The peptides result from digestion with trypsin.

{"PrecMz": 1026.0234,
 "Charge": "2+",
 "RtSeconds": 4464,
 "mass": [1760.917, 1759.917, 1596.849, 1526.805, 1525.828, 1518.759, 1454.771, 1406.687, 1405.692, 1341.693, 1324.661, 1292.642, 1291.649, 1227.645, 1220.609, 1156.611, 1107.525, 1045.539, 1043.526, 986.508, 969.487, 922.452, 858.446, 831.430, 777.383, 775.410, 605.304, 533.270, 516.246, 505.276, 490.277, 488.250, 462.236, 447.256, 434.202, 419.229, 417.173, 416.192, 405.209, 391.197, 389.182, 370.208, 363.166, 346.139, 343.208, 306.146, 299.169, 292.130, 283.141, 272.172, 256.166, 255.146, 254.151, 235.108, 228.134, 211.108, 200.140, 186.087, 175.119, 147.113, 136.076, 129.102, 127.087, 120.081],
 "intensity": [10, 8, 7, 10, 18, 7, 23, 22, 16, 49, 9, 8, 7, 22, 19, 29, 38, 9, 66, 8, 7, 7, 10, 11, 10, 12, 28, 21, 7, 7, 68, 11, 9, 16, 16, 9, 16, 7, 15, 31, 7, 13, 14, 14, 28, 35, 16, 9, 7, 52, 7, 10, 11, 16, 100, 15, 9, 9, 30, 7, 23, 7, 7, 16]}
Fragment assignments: {"b2": 228.134, "y4": 490.277, "y10-CH4SO": 1043.526, "y2": 272.172, "y13-CH4SO": 1341.693, "y10": 1107.525, "YAA internal": 306.146, "b3": 391.197, "y1": 175.119, "y11-CH4SO": 1156.611, "y5": 605.304, "y3": 343.208, "imm(Y)": 136.076, "y14-CH4SO": 1454.771, "y12-CH4SO": 1227.645, "y13 13C": 1406.687, "b5": 533.270, "y11": 1220.609, "AIN internal": 299.169, "YA internal": 235.108, "y13": 1405.692, "imm(F)": 120.081, "QYAA internal": 434.202, "b2-NH3": 211.108, "QYA internal": 363.166, "AAIN internal": 370.208, "y7": 775.410, "b8": 831.430, "y8-CH4SO": 858.446, "y2-NH3": 255.146, "y17-CH4SO 13C": 1760.917, "QY internal": 292.130, "YAAI internal": 419.229, "a2": 200.140, "NA internal": 186.087, "b4": 462.236, "y17-CH4SO": 1759.917, "y9-CH4SO": 986.508, "y12 13C": 1292.642, "y14": 1518.759, "AAI internal": 256.166, "y16-CH4SO": 1596.849, "a5": 505.276, "y12": 1291.649, "b5-NH3": 516.246, "y8": 922.452}
Candidate peptides: {"VQYAAINAIGQM(ox)AVDFAPR": "99%"}
Formula: C91H143N25O27S
Mass error: +0.8 ppm
Taxon: Salpingoeca rosetta